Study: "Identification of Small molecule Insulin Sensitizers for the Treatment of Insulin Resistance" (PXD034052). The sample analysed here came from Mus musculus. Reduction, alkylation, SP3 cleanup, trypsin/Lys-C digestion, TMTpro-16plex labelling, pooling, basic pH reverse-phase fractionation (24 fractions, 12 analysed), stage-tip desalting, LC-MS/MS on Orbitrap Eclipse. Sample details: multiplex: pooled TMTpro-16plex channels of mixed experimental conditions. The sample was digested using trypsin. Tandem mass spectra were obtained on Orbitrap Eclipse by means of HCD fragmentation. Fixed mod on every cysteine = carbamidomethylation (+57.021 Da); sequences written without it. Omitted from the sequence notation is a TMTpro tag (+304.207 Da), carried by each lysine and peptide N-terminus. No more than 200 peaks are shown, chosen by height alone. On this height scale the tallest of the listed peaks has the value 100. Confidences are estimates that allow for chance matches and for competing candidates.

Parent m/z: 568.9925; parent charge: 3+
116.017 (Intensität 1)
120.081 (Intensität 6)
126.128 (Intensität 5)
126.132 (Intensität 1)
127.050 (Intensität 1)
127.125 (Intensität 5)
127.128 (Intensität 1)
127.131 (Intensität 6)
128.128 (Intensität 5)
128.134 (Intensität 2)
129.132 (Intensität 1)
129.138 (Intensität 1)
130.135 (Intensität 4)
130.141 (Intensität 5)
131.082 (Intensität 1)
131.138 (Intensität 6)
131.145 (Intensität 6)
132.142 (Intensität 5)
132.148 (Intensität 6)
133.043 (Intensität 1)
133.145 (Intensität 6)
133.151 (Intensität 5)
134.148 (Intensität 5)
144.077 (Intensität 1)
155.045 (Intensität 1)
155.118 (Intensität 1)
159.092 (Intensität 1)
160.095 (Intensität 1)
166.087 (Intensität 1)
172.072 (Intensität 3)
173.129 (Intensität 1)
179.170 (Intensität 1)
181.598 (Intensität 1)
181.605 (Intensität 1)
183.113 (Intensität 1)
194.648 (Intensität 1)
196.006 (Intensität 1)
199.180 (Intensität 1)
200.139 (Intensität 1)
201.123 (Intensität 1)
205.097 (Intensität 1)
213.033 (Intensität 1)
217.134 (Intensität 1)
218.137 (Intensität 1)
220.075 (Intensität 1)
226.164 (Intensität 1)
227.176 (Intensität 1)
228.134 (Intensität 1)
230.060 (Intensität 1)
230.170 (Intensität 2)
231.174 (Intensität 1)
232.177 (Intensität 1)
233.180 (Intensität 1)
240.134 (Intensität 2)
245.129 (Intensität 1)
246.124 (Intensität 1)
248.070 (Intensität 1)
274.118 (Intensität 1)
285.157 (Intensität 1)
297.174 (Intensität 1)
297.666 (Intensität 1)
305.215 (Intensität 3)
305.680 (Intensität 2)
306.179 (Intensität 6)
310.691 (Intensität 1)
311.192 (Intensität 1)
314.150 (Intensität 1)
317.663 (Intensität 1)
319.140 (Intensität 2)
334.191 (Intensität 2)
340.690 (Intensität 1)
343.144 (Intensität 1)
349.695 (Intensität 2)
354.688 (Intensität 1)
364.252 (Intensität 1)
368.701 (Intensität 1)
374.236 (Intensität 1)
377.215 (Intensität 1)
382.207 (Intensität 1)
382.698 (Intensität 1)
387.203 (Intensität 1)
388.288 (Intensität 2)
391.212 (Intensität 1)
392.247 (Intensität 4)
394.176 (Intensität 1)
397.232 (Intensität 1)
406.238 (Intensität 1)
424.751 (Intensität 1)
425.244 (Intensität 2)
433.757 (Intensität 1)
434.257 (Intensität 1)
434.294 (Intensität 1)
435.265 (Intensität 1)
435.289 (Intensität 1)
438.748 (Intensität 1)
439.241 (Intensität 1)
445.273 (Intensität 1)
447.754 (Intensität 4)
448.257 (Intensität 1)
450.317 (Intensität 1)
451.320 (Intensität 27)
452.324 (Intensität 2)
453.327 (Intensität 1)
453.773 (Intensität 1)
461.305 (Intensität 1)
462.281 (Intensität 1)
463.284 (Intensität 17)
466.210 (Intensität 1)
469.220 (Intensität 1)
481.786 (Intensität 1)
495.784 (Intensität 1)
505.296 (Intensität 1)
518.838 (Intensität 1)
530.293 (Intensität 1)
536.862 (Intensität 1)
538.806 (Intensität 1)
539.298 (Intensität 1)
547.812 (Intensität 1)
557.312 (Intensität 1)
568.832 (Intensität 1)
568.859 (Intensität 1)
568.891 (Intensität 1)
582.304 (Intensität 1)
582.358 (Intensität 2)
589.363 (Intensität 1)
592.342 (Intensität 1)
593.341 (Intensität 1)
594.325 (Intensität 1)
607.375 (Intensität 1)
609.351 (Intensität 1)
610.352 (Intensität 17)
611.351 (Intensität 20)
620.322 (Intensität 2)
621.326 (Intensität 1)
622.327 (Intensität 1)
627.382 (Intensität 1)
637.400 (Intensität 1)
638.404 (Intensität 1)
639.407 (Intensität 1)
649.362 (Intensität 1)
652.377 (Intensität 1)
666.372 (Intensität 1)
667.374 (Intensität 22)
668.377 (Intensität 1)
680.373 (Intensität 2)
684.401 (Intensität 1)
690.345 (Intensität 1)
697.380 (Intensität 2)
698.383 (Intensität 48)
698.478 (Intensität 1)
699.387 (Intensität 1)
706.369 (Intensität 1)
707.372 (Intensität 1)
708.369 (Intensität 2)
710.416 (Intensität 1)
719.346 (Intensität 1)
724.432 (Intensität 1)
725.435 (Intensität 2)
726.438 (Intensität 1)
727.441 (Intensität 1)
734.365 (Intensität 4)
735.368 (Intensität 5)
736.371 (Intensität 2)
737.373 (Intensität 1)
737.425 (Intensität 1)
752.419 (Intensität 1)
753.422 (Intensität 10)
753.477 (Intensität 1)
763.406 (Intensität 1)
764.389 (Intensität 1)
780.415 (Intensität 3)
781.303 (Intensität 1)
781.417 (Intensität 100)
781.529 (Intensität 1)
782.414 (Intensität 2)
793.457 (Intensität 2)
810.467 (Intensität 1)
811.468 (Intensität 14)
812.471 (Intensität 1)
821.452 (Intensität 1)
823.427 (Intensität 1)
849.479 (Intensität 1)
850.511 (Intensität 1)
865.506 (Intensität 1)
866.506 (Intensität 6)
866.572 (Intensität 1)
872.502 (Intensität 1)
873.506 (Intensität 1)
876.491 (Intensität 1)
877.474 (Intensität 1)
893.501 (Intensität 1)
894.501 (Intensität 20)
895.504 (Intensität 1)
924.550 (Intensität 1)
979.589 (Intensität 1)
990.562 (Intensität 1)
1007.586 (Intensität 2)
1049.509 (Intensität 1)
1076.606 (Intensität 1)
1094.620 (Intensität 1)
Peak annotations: 451.32 y1 +K; 226.16 y1^2; 611.35 y2 +C; 306.18 y2^2; 698.38 y3 +S; 349.70 y3^2; 811.47 y4 +L; 406.24 y4^2; 924.55 y5 +I; 392.25 b1 +S; 463.28 b2 +A; 610.35 b3 +F; 667.37 b4 +G; 781.42 b5 +N; 894.50 b6 +I; 1007.59 b7 +L; 1094.62 b8 +S; 434.29 y1-NH3; 593.34 y2-H2O; 594.33 y2-NH3; 297.67 y2-NH3^2; 680.37 y3-H2O; 340.69 y3-H2O^2; 793.46 y4-H2O; 397.23 y4-H2O^2; 453.77 y5-H2O^2; 445.27 b2-H2O; 592.34 b3-H2O; 649.36 b4-H2O; 763.41 b5-H2O; 764.39 b5-NH3; 876.49 b6-H2O; 877.47 b6-NH3; 990.56 b7-NH3; 1076.61 b8-H2O; 364.25 a1; 435.29 a2; 582.36 a3; 753.42 a5; 866.51 a6; 979.59 a7; 144.08 int GN-CO; 172.07 int GN; 173.13 int LS-CO; 183.11 int LS-H2O; 199.18 int IL-CO; 200.14 int NI-CO; 201.12 int LS; 205.10 int FG; 220.08 int SC-CO; 227.18 int IL; 228.13 int NI; 230.06 int SC-H2O; 248.07 int SC; 285.16 int GNI; 319.14 int FGN; 120.08 Imm-F; 133.04 Imm-C(cam); 305.22 cleaved tag; 126.13 reporter; 126.13 reporter; 127.13 reporter; 127.13 reporter; 127.13 reporter; 128.13 reporter; 128.13 reporter; 129.13 reporter; 129.14 reporter; 130.14 reporter; 130.14 reporter; 131.14 reporter; 131.15 reporter; 132.14 reporter; 132.15 reporter; 133.15 reporter; 133.15 reporter; 134.15 reporter; 452.32 y1 isotope; 453.33 y1 2nd isotope; 668.38 b4 isotope; 699.39 y3 isotope; 782.41 b5 isotope; 812.47 y4 isotope; 895.50 b6 isotope
Interpretation: SAFGNILSCK, near certain, 99%
Modifications: only the fixed ones; Formula: C63[13C]14H127N15[15N]4O21S; Error: +1.8 ppm; Share of listed intensity explained: 83%; Cleavages seen: 9 of 9; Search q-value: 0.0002; Observed mass: 1703.956 Da; Stretches of unproven order: none